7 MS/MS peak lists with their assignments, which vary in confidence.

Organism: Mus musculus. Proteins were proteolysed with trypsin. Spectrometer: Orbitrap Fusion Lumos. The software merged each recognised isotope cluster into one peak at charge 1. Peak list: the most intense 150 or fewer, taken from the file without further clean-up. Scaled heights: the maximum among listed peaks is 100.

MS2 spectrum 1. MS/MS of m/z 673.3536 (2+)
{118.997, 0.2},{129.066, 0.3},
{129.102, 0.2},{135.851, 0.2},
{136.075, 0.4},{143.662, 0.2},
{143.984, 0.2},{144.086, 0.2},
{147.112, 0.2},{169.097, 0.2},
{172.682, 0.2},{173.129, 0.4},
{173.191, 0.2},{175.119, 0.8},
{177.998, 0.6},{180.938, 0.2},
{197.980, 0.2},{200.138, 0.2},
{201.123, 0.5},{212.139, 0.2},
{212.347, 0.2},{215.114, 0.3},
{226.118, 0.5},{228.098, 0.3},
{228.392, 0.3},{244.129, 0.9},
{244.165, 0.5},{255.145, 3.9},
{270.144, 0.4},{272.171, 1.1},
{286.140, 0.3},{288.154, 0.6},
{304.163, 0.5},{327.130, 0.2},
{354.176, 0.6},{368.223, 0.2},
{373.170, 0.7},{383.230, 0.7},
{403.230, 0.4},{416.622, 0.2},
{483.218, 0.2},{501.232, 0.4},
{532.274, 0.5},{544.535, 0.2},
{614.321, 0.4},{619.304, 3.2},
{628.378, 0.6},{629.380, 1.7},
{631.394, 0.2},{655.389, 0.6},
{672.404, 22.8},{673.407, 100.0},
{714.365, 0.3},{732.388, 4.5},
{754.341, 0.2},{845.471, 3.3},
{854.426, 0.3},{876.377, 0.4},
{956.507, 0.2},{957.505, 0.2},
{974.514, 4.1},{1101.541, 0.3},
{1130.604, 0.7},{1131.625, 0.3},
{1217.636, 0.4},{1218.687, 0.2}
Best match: GASK[Formyl]EILSEVER (0.90)
Molecular formula: C56H96N16O22
Mass error: +3.1 ppm
Stretches of unproven order: G1-A2
Identified fragments: 129.066 is b2; 173.129 is int. LS-CO; 175.119 is y1; 201.123 is int. LS; 226.118 is int. SK[Formyl]-H2O; 244.129 is int. SK[Formyl]; 286.140 is int. K[Formyl]E; 304.163 is y2; 354.176 is b4-H2O; 373.170 is int. SK[Formyl]E; 403.230 is y3; 483.218 is b5-H2O; 501.232 is b5; 532.274 is y4; 619.304 is y5; 732.388 is y6; 845.471 is y7; 956.507 is y8-H2O; 957.505 is y8-H2O isotope; 974.514 is y8; 1130.604 is y9; 1217.636 is y10

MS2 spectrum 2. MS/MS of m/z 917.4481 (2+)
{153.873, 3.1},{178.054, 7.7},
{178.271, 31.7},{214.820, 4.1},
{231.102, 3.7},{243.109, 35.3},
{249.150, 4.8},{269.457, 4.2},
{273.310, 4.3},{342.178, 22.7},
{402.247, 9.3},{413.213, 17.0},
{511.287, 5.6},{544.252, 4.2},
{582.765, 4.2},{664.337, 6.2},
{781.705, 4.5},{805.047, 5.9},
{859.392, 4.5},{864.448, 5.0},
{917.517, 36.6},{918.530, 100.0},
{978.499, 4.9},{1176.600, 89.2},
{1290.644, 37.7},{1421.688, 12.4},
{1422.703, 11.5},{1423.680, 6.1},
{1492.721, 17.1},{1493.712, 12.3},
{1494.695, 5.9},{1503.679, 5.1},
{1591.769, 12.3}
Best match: NQVAMNPTNTVFDAK[Formyl]R (0.90)
Molecular formula: C77H124N24O26S
Mass error: -1.2 ppm
Stretches of unproven order: N1-Q2, P7-T8, T10-V11, F12-D13, K15-R16
Identified fragments: 243.109 is b2; 342.178 is b3; 402.247 is y3; 413.213 is b4; 544.252 is b5; 664.337 is y5; 864.448 is y7; 978.499 is y8; 1176.600 is y10; 1290.644 is y11; 1421.688 is y12; 1422.703 is y12 isotope; 1492.721 is y13; 1493.712 is y13 isotope; 1503.679 is b14; 1591.769 is y14

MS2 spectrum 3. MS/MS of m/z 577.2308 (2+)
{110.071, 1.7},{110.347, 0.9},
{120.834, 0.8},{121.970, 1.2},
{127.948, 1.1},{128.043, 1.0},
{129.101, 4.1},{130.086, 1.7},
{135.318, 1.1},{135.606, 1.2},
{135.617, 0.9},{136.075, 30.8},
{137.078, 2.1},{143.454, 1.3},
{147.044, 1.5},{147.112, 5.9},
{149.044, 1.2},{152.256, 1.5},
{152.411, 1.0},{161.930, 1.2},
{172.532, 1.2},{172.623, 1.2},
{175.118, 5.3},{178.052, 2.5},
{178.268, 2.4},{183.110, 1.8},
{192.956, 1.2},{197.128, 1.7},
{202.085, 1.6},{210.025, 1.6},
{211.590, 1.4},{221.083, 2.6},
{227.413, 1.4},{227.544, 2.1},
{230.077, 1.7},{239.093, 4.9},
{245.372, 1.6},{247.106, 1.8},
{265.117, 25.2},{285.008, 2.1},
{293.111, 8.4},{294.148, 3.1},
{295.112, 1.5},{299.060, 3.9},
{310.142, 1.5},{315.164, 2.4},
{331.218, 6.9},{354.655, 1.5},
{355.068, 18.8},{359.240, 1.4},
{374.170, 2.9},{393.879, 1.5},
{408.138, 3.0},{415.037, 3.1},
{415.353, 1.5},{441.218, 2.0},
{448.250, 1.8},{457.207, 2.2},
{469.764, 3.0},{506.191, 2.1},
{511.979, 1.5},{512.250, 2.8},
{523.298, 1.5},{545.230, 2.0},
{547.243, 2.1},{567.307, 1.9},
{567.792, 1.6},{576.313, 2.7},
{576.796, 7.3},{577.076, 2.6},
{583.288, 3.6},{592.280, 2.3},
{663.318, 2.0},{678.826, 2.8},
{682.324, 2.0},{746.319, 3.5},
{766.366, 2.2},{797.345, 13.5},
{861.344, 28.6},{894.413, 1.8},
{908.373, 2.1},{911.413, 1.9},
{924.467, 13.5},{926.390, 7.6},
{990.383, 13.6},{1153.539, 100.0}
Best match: YEDM[Dioxidation]AAFM[Oxidation]K (0.90)
Molecular formula: C49H72N10O18S2
Mass error: +0.3 ppm
Stretches of unproven order: none
Identified fragments: 129.101 is y1-H2O; 130.086 is y1-NH3; 136.075 is imm. Y; 137.078 is imm. Y isotope; 147.112 is y1; 265.117 is a2; 293.111 is b2; 294.148 is y2; 408.138 is b3; 441.218 is y3; 448.250 is y4-CH4SO; 512.250 is y4; 545.230 is precursor-CH4SO 2+; 583.288 is y5; 682.324 is y6-CH4SO; 746.319 is y6; 797.345 is y7-CH4SO; 861.344 is y7; 926.390 is y8-CH4SO; 990.383 is y8

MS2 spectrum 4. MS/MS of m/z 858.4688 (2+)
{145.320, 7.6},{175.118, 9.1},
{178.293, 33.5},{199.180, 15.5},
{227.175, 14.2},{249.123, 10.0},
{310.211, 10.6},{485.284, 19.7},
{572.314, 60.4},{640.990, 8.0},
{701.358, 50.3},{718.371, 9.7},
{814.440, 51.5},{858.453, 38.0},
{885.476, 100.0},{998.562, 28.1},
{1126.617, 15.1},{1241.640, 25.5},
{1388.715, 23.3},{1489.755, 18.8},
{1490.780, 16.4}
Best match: ILTFDQLALESPK[Formyl]GR (0.90)
Molecular formula: C77H126N20O24
Mass error: -1.4 ppm
Stretches of unproven order: P12-G14
Identified fragments: 175.118 is y1; 199.180 is a2; 227.175 is b2; 249.123 is int. TF; 310.211 is b3-H2O; 485.284 is y4; 572.314 is y5; 701.358 is y6; 718.371 is b6; 814.440 is y7; 885.476 is y8; 998.562 is y9; 1126.617 is y10; 1241.640 is y11; 1388.715 is y12; 1489.755 is y13

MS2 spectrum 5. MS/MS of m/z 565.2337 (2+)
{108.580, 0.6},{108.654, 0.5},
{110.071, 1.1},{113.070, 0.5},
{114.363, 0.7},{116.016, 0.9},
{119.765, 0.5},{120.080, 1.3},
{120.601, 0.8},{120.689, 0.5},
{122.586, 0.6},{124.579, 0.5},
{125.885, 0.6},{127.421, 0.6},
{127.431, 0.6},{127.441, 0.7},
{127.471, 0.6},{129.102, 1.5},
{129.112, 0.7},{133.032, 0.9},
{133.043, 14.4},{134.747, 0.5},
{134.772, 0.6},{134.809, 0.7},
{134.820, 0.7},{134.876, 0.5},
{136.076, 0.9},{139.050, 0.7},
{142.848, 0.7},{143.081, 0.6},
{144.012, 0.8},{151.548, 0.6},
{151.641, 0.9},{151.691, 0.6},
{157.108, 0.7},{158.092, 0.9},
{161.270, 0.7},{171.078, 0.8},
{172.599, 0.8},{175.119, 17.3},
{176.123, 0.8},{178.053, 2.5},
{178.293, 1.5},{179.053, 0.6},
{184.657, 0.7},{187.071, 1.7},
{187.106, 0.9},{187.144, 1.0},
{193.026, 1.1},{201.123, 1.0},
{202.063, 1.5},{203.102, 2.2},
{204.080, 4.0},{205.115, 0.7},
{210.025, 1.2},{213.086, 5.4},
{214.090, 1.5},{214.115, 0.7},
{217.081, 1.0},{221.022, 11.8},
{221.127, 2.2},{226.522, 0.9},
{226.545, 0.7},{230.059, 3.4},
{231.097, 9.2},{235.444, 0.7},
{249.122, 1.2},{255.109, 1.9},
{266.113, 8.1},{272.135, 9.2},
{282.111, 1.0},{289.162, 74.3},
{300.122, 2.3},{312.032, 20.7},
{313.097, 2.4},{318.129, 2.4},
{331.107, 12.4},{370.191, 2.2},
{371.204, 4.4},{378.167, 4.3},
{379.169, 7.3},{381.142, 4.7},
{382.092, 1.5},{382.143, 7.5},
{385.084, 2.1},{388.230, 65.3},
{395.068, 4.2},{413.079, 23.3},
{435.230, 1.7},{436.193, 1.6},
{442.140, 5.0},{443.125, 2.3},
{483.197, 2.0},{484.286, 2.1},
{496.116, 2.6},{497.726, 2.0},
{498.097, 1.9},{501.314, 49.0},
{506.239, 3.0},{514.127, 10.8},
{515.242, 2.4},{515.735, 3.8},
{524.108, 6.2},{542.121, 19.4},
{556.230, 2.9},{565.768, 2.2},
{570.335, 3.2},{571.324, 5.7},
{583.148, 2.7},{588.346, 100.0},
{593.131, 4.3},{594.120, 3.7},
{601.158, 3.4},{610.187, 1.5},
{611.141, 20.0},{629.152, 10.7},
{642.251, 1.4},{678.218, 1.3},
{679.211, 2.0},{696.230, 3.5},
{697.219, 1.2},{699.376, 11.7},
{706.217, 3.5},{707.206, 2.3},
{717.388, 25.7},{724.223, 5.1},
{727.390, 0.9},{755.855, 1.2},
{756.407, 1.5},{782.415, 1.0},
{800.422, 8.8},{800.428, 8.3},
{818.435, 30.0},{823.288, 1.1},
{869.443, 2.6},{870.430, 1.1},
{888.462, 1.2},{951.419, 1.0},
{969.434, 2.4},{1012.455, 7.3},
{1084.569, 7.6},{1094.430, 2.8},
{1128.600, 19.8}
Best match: C[Carbamidomethyl]C[Trioxidation]TESLVNR (0.90)
Molecular formula: C41H72N14O19S2
Mass error: -1.0 ppm
Stretches of unproven order: none
Identified fragments: 129.112 is imm. R; 133.043 is a1; 157.108 is y1-H2O; 158.092 is y1-NH3; 175.119 is y1; 176.123 is y1 isotope; 201.123 is int. SL; 203.102 is int. TE-CO; 213.086 is int. TE-H2O; 214.090 is int. TE-H2O isotope; 217.081 is int. ES; 231.097 is int. TE; 272.135 is y2-NH3; 289.162 is y2; 312.032 is b2; 318.129 is int. TES; 371.204 is y3-NH3; 382.092 is int. C[Trioxidation]TE; 385.084 is a3; 388.230 is y3; 395.068 is b3-H2O; 413.079 is b3; 484.286 is y4-NH3; 501.314 is y4; 514.127 is a4; 524.108 is b4-H2O; 542.121 is b4; 556.230 is precursor-H2O 2+; 570.335 is y5-H2O; 571.324 is y5-NH3; 588.346 is y5; 601.158 is a5; 611.141 is b5-H2O; 629.152 is b5; 699.376 is y6-H2O; 717.388 is y6; 724.223 is b6-H2O; 800.428 is y7-H2O; 818.435 is y7; 823.288 is b7-H2O; 951.419 is y8-H2O; 969.434 is y8

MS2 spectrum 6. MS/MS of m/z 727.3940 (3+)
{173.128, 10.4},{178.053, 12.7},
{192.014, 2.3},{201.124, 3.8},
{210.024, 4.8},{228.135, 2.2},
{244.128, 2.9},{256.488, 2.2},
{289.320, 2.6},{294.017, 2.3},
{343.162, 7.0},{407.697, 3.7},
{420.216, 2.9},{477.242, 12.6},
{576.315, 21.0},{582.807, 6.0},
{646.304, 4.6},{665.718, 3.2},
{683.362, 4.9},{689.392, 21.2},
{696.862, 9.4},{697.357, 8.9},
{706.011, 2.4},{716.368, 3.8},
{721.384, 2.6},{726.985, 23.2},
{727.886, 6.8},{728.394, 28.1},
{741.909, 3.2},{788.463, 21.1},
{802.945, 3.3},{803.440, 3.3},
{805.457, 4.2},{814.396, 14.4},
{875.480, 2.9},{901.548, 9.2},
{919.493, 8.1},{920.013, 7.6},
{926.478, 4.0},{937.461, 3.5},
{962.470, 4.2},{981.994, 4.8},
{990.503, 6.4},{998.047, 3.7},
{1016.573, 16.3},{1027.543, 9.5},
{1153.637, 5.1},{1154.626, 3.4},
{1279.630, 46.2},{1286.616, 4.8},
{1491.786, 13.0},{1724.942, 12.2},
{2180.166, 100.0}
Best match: DAK[Formyl]LDKSQIHDIVLVGGSTR (0.70); [Formyl]-DAKLDKSQIHDIVLVGGSTR (0.15)
Identified fragments for the leading candidate: 228.135 is int. AK[Formyl]; 244.128 is int. DK; 343.162 is b3; 420.216 is y4; 477.242 is y5; 576.315 is y6; 582.807 is b10 2+; 689.392 is y7; 696.862 is b12 2+; 697.357 is b12 2+ isotope; 788.463 is y8; 802.945 is b14 2+; 803.440 is b14 2+ isotope; 805.457 is y15 2+; 901.548 is y9; 1016.573 is y10; 1027.543 is b9; 1153.637 is y11; 1279.630 is b11; 1491.786 is b13; 1724.942 is y16; 2180.166 is precursor

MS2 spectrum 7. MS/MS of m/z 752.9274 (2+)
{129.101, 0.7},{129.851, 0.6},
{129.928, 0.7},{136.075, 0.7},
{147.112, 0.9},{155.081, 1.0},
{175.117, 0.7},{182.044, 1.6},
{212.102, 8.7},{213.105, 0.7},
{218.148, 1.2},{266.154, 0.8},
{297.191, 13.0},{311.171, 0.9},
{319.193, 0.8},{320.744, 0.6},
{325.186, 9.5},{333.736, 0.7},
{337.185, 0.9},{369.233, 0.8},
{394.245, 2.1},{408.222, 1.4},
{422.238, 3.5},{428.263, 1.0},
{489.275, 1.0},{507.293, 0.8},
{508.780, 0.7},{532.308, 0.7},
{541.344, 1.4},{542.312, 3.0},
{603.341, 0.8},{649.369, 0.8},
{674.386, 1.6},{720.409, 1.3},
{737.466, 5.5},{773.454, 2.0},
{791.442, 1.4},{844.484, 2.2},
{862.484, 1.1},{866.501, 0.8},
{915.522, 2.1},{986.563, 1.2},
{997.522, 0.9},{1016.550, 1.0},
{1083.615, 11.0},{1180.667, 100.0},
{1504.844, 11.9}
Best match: PGGLPPAAAVAAAAATAK (0.99)
Molecular formula: C67H113N19O20
Mass error: -0.5 ppm
Stretches of unproven order: P1-G2
Identified fragments: 129.101 is y1-H2O; 147.112 is y1; 155.081 is b2; 212.102 is b3; 213.105 is b3 isotope; 218.148 is y2; 297.191 is a4; 311.171 is int. PAAA; 319.193 is y3; 325.186 is b4; 337.185 is int. PPAA; 394.245 is a5; 408.222 is int. PPAAA; 422.238 is b5; 507.293 is int. PPAAAV; 532.308 is y6; 542.312 is y13 2+; 603.341 is y7; 674.386 is y8; 773.454 is y9; 844.484 is y10; 915.522 is y11; 986.563 is y12; 1083.615 is y13; 1180.667 is y14; 1504.844 is precursor